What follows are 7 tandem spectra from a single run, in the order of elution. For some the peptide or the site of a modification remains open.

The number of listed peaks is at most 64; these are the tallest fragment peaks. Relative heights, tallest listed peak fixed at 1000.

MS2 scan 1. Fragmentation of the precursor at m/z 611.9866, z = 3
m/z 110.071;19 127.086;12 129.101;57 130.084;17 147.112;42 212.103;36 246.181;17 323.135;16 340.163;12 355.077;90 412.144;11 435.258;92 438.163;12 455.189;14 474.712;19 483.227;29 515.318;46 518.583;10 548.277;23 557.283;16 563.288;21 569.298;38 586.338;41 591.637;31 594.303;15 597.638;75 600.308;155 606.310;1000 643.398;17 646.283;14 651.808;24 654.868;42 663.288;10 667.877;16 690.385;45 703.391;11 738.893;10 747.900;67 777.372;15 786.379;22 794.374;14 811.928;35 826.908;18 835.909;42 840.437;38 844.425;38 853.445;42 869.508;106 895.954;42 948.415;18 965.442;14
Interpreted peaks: y(1) 147.112; y(2) 246.181; y(5) 515.318; y(8) 869.508; y(8)²⁺ 435.258; y(11)²⁺ 586.338; y(12)²⁺ 654.868; y(13)²⁺ 690.385; y(14)²⁺ 747.900; y(15)²⁺ 811.928; y(16)²⁺ 840.437; b(2) 212.103; b(3) 340.163; b(4) 455.189; b(6) 663.288; b(9) 965.442; b(9)²⁺ 483.227; b(16)²⁺ 844.425; y(1)-H2O 129.101; y(14)-H2O²⁺ 738.893; b(3)-NH3 323.135; b(4)-NH3 438.163; b(9)-NH3 948.415; b(9)-NH3²⁺ 474.712; b(12)-NH3²⁺ 651.808; b(15)-NH3²⁺ 786.379; b(16)-NH3²⁺ 835.909; a(1) 127.086; p-NH3³⁺ 606.310; immonium H 110.071
Top candidate: (+26)-QGQDAHSSKPEKPATVK
Confidence: 0.70
Runners-up: something unlisted 0.30

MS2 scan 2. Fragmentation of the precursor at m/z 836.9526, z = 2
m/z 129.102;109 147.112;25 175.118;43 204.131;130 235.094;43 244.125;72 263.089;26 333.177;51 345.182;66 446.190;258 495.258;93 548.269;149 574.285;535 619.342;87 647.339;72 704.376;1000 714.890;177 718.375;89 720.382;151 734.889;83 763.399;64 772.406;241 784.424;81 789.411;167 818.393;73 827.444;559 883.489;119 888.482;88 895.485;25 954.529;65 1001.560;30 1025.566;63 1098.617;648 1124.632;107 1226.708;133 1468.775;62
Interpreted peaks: y(1) 147.112; y(2) 204.131; y(3) 333.177; y(5) 548.269; y(6) 647.339; y(7) 718.375; y(8) 789.411; y(9) 888.482; y(10) 1001.560; y(11) 1098.617; y(12) 1226.708; y(14)²⁺ 714.890; y(15)²⁺ 772.406; b(4) 446.190; b(5) 574.285; b(7) 784.424; b(8) 883.489; b(9) 954.529; b(10) 1025.566; b(11) 1124.632; b(14) 1468.775; b(14)²⁺ 734.889; b(15)²⁺ 763.399; y(1)-H2O 129.102; p-H2O²⁺ 827.444
Top candidate: KDSDKPIVAAVTNEGK selected as M+1
Confidence: 0.99
Runners-up: none in contention
Mods: none
Chemical formula: C71H122N20O26

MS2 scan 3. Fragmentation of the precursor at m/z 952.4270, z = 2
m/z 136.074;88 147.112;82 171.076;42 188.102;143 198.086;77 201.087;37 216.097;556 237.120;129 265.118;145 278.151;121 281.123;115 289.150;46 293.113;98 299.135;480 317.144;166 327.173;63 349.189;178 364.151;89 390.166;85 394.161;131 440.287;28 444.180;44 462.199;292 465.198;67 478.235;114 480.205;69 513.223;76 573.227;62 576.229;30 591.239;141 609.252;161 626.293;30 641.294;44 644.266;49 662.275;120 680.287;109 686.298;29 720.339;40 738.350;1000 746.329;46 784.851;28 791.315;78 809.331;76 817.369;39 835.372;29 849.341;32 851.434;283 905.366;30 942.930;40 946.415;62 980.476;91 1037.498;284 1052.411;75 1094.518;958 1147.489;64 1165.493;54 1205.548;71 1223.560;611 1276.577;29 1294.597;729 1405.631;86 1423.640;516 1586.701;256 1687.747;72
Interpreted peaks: y(1) 147.112; y(2) 278.151; y(3) 349.189; y(4) 478.235; y(5) 641.294; y(6) 738.350; y(7) 851.434; y(8) 980.476; y(9) 1037.498; y(10) 1094.518; y(11) 1223.560; y(12) 1294.597; y(13) 1423.640; y(14) 1586.701; y(15) 1687.747; b(2) 216.097; b(3) 317.144; b(4) 480.205; b(5) 609.252; b(6) 680.287; b(7) 809.331; b(10) 1052.411; b(11) 1165.493; y(6)-H2O 720.339; y(11)-H2O 1205.548; y(12)-H2O 1276.577; y(13)-H2O 1405.631; y(14)-H2O²⁺ 784.851; y(15)-H2O²⁺ 835.372; b(2)-H2O 198.086; b(3)-H2O 299.135; b(4)-H2O 462.199; b(5)-H2O 591.239; b(6)-H2O 662.275; b(7)-H2O 791.315; b(9)-H2O 905.366; b(11)-H2O 1147.489; a(2) 188.102; a(3) 289.150; p-H2O²⁺ 942.930; int(EA) 201.087; int(TY) 265.118; int(YE) 293.113; int(YEA) 364.151; int(PYE) 390.166; int(TYE) 394.161; int(TYEA) 465.198; immonium Y 136.074
Top candidate: NTTYEAEGGELPYEAMK selected as M+1
Confidence: 0.99
Runners-up: none in contention
Mods: none
Chemical formula: C82H123N19O31S

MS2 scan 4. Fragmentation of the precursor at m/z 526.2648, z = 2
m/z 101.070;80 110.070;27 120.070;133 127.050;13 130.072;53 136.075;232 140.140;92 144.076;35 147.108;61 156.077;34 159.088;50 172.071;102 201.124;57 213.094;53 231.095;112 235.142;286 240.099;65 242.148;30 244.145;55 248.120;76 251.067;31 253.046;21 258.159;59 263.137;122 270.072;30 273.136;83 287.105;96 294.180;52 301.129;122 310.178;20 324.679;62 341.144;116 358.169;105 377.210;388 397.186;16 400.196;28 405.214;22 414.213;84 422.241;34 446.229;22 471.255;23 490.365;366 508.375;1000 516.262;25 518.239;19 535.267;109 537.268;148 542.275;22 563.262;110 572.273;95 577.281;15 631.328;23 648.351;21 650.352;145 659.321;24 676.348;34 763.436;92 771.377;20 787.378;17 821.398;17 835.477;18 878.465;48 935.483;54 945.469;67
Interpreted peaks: y(2) 294.180; y(3) 422.241; y(4) 537.268; y(5) 650.352; y(6) 763.436; y(7) 878.465; y(8) 935.483; b(2) 172.071; y(3)-NH3 405.214; b(3)-NH3 270.072; a(2) 144.076; p-H2O²⁺ 516.262; immonium Q 101.070
Top candidate: NGDLLDQFK selected as M+2
Confidence: 0.85
Runners-up: something unlisted 0.15
Mods: none
Chemical formula: C46H72N12O16

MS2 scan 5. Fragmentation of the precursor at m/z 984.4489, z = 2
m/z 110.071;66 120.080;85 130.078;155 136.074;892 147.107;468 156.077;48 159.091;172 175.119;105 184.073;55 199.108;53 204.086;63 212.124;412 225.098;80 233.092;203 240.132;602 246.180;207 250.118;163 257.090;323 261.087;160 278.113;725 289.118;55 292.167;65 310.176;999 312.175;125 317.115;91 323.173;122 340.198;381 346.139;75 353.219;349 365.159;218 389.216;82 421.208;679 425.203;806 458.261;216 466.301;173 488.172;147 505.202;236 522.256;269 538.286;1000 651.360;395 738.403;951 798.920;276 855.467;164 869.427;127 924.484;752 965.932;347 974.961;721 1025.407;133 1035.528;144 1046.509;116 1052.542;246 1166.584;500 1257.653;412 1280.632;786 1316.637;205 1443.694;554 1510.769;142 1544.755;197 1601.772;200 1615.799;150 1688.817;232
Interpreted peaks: y(2) 310.176; y(3) 425.203; y(4) 538.286; y(6) 738.403; y(7) 924.484; y(8) 1052.542; y(9) 1166.584; y(10) 1280.632; y(11) 1443.694; y(12) 1544.755; y(13) 1601.772; b(2) 278.113; y(2)-H2O 292.167; y(8)-NH3 1035.528; b(2)-NH3 261.087; b(5)-H2O 505.202; b(9)-NH3 1025.407; a(2) 250.118; immonium Y 136.074; immonium W 159.091
Top candidate: YNSGTYNNQWTVLDYK selected as M+2
Confidence: 0.90
Runners-up: none in contention
Mods: none
Chemical formula: C89H124N22O29

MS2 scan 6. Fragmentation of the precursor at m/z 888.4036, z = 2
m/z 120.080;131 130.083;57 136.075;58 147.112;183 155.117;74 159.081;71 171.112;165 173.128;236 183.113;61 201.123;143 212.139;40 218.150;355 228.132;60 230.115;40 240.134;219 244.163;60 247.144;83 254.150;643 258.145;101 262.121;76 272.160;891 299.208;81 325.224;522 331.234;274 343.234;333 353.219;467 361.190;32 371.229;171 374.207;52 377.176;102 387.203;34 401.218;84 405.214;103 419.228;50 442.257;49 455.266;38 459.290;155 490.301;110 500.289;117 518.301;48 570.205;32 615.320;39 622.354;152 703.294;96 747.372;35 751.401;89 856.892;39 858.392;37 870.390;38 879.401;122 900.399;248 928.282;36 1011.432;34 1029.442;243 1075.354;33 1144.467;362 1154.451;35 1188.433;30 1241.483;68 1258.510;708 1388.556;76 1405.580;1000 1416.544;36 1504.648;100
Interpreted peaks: y(1) 147.112; y(2) 218.150; y(3) 331.234; y(4) 459.290; y(5) 622.354; y(6) 751.401; y(7) 900.399; y(8) 1029.442; y(9) 1144.467; y(10) 1258.510; y(11) 1405.580; y(11)²⁺ 703.294; y(12) 1504.648; b(2) 171.112; b(3) 272.160; b(4) 371.229; b(5) 518.301; b(7) 747.372; b(10) 1154.451; y(2)-NH3 201.123; y(8)-H2O 1011.432; y(10)-NH3 1241.483; y(11)-NH3 1388.556; b(3)-H2O 254.150; b(4)-H2O 353.219; b(5)-H2O 500.289; b(6)-NH3 615.320; b(8)-H2O 858.392; a(3) 244.163; a(4) 343.234; a(5) 490.301; p-H2O²⁺ 879.401; int(GTV-H2O) 240.134; int(VF) 247.144; int(GTV) 258.145; int(FN) 262.121; int(VFN) 361.190; int(YQL) 405.214; immonium F 120.080; immonium Y 136.075
Top candidate: LGTVFNDEC(mmts)Q(deam)YQLAK
Confidence: 0.99
Runners-up: none in contention
Mods: methylthio (MMTS) blocking on C9 and deamidation on Q10
Chemical formula: C77H118N18O26S2

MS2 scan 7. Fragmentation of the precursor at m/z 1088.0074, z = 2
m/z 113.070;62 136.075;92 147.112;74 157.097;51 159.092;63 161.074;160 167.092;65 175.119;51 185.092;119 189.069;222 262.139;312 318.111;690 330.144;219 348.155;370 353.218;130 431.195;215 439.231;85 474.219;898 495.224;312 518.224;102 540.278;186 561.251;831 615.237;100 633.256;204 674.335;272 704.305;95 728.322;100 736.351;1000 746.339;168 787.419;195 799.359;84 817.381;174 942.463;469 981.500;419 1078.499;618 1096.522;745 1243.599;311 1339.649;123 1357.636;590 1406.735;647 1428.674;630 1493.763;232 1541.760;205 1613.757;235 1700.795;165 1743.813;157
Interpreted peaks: y(1) 147.112; y(2) 262.139; y(4) 474.219; y(5) 561.251; y(6) 674.335; y(7) 787.419; y(9) 981.500; y(10) 1096.522; y(11) 1243.599; y(12) 1357.636; y(13) 1428.674; y(14) 1541.760; y(16) 1743.813; b(2) 189.069; b(3) 318.111; b(4) 431.195; b(5) 518.224; b(6) 633.256; b(7) 746.339; b(8) 817.381; b(15) 1613.757; b(16) 1700.795; b(6)-H2O 615.237; b(7)-H2O 728.322; b(8)-H2O 799.359; a(2) 161.074; int(SP-CO) 157.097; int(SP) 185.092
Top candidate: GMELSDLANFN(deam)GHLLSPDDK selected as M+1
Confidence: 0.90
Runners-up: none in contention
Mods: deamidation on N11
Chemical formula: C93H144N24O34S

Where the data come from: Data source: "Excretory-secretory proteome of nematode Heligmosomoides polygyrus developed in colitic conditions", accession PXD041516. Biological source: Heligmosomoides polygyrus bakeri. The study compares the excretory-secretory proteins of Heligmosomoides polygyrus bakeri fourth-stage larvae, males and females, that developed in mice with dextran sulphate sodium-induced colitis or in untreated control mice. Larvae were collected six days after infection, cultured by sex, and their secreted proteins identified by LC-MS/MS. Experimental condition: material: excretory-secretory products; time: L4 stage (6 days post infection). Enzyme: trypsin. Instrument = LTQ Orbitrap Elite.